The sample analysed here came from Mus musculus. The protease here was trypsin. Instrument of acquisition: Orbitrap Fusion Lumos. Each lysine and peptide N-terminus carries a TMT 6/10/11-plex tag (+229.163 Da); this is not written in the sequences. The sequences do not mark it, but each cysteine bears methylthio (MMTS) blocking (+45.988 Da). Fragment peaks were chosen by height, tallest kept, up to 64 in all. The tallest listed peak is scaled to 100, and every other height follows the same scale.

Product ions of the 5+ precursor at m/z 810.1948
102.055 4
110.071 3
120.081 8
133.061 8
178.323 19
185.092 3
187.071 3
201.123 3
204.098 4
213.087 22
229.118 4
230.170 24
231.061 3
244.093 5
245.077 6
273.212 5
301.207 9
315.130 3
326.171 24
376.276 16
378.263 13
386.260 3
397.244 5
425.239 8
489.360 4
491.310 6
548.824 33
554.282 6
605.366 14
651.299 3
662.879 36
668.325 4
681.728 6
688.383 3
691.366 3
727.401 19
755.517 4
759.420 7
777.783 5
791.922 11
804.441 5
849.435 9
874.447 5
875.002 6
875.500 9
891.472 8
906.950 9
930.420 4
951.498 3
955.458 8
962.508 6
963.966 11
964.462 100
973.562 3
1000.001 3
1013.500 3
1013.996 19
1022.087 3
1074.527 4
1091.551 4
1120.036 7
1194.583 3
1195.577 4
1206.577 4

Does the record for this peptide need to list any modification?
No, none.

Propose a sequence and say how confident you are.
1. APKPEDIDEEDDDVPDLVENFDEASKNEAN | 99%

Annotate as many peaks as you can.
102.055 (Imm-E), 120.081 (Imm-F), 133.061 (y1), 185.092 (int(PD-28)), 187.071 (y2-17), 201.123 (int(DI-28)), 204.098 (y2), 213.087 (int(PD)), 229.118 (int(DI)), 230.170 (cleaved tag), 231.061 (int(DD)), 244.093 (int(EN)), 245.077 (int(ED)), 273.212 (a1), 301.207 (b1), 315.130 (y3-18), 326.171 (int(PDL)), 378.263 (b3^2), 425.239 (int(VPDL)), 491.310 (b5^2), 548.824 (b6^2), 554.282 (int(PDLVE)), 605.366 (b7^2), 662.879 (b8^2), 668.325 (y10-18^2), 688.383 (int(SKNE)), 727.401 (b9^2), 755.517 (b3), 791.922 (b10^2), 804.441 (y5), 849.435 (b11^2), 874.447 (y6-17), 891.472 (y6), 906.950 (b12^2), 955.458 (b13-18^2), 962.508 (y7), 964.462 (b13^2), 1013.996 (b14^2), 1074.527 (y8-17), 1091.551 (y8), 1120.036 (b16^2), 1206.577 (y9)

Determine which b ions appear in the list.
b1, b3, b5, b6, b7, b8, b9, b10, b11, b12, b13, b14 and b16.